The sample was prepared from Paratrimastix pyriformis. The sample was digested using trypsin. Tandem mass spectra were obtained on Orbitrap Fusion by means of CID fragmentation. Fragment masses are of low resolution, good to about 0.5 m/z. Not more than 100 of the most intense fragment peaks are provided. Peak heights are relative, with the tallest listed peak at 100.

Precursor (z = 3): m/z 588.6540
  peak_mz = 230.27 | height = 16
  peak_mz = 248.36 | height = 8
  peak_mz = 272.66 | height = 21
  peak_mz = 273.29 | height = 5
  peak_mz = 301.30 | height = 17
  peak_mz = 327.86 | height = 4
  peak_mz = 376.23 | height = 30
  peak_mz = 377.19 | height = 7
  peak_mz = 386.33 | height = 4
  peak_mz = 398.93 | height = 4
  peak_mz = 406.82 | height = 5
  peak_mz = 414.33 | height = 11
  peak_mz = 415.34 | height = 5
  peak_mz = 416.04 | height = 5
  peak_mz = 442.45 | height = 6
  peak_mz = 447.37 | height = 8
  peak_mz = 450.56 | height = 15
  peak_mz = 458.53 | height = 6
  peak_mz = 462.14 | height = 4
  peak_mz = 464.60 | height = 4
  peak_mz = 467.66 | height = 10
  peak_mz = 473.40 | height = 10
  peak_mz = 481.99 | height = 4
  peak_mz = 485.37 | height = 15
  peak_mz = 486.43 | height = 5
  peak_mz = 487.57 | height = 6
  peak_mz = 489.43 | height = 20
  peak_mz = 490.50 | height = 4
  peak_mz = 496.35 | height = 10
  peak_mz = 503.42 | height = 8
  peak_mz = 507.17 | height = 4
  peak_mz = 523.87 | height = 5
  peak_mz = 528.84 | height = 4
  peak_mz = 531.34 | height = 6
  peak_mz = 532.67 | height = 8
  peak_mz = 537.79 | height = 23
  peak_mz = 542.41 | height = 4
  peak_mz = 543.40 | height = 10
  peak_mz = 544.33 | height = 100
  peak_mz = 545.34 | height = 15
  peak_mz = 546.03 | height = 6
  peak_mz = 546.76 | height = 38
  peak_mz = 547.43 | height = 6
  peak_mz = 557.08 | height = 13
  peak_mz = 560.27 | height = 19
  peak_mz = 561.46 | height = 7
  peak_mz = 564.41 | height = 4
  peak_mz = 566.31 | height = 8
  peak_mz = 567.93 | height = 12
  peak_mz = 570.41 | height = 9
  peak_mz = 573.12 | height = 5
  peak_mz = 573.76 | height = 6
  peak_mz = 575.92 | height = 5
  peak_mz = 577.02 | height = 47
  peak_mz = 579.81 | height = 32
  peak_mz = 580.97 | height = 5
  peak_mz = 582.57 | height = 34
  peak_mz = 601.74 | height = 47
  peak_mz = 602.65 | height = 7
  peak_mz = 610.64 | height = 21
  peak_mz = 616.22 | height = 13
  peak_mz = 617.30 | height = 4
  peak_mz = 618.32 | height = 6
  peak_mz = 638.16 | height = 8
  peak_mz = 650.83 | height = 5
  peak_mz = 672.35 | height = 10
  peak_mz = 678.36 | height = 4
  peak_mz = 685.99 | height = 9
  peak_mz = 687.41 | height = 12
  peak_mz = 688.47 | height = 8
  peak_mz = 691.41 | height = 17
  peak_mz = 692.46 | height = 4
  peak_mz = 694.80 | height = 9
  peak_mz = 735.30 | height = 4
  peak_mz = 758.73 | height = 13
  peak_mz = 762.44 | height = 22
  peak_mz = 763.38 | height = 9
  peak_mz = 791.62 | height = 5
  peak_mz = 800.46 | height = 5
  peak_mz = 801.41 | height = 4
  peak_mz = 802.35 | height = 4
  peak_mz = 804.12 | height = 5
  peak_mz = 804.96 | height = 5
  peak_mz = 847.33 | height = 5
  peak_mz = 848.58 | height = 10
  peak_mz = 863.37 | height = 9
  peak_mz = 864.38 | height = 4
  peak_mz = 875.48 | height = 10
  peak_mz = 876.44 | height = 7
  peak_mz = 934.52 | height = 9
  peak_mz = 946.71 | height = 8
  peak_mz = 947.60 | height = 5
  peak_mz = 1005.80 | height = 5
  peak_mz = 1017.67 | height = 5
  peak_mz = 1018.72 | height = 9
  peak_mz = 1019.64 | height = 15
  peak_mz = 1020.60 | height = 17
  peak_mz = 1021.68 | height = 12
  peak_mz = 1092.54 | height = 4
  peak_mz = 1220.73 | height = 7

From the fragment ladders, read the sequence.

Precursor m/z = 588.6540, charge = 3+, neutral mass = 1762.940 Da.

y ions, from the C-terminus, starting at water plus a proton (19.018):
y1 376.23: +357.21 = K(+229.16)
y2 447.37: +71.14 = A
y3 544.33: +96.96 = P
y4 672.35: +128.02 = Q
Step from the last y ion to MH+: 1091.60 = a gap that this step does not resolve

b ions, from the N-terminus, starting at a proton (1.007):
b2 531.34: +530.33 = a gap that may be D + W, after taking off the terminal +229.16 (this step gives no order)
b3 678.36: +147.02 = F
b4 735.30: +56.94 = G
b5 863.37: +128.07 = Q
b6 934.52: +71.15 = A
b8 1092.54: +158.02 = a gap that may be A + S, or G + T (this step gives no order)
b9 1220.73: +128.19 = Q
Difference between MH+ less water and the last b ion: 525.21 = a gap that this step does not resolve

These singly charged ions give only part of the sequence: <gap 530.33>FGQA<gap 158.02>QPAK[TMT6plex].

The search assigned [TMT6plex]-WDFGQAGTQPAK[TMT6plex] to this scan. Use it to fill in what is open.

Gap 530.33 -> [TMT6plex]-WD (530.269)
Gap 158.02 -> GT (158.069)
Its calculated mass is 1762.941 Da, and the precursor gives 1762.940.

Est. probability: 0.99
Fragment ions: y3^2 = 272.66 | y1 = 376.23 | y1 iso1 = 377.19 | y2 = 447.37 | b6^2 = 467.66 | b7^2 = 496.35 | b2 = 531.34 | b8-H2O^2 = 537.79 | y3 = 544.33 | y3 iso1 = 545.34 | b8^2 = 546.76 | precursor-H2O^3 = 582.57 | b9-H2O^2 = 601.74 | y4 = 672.35 | b3 = 678.36 | b11-H2O^2 = 685.99 | b11^2 = 694.80 | b4 = 735.30 | b5 = 863.37 | b5 iso1 = 864.38 | b6 = 934.52 | b8 = 1092.54 | b9 = 1220.73